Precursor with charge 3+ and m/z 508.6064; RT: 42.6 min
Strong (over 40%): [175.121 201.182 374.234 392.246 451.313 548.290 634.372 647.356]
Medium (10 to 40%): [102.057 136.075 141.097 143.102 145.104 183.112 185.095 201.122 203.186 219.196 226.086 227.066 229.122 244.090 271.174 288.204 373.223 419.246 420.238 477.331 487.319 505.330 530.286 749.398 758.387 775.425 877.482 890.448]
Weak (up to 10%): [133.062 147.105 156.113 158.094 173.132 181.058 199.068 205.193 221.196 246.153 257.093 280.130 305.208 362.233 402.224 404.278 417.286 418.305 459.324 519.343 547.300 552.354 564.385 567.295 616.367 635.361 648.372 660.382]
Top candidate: [iTRAQ8plex]-SLEDQVEMLR (confident, 99%)
Modifications: an iTRAQ 8-plex tag on the N-terminus; Chemical formula: C57[13C]7H110N17[15N]O22S; Calculated mass: 1522.7968 Da; Error: +0.4 ppm; Intensity explained: 49%; Bonds covered: 9 of 9; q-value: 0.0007; Protein: Glucosidase 2 subunit beta (PRKCSH, P14314); Taxon: Homo sapiens; Measured neutral mass: 1522.797 Da; Order taken from the database: none
Annotation: {"175.121": "y1", "288.204": "y2", "419.246": "y3", "548.290": "y4", "647.356": "y5", "775.425": "y6", "890.448": "y7", "392.246": "b1", "505.330": "b2", "634.372": "b3", "749.398": "b4", "158.094": "y1-NH3", "271.174": "y2-NH3", "402.224": "y3-NH3", "530.286": "y4-H2O", "758.387": "y6-NH3", "487.319": "b2-H2O", "616.367": "b3-H2O", "477.331": "a2", "102.057": "immonium E"}

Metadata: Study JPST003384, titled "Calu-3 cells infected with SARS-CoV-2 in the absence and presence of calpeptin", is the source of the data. The sample is from Homo sapiens. Conditions of this sample: strain: Calu-3; material: cells. Enzymatic digestion was performed using trypsin. Instrument for these spectra: TripleTOF 5600.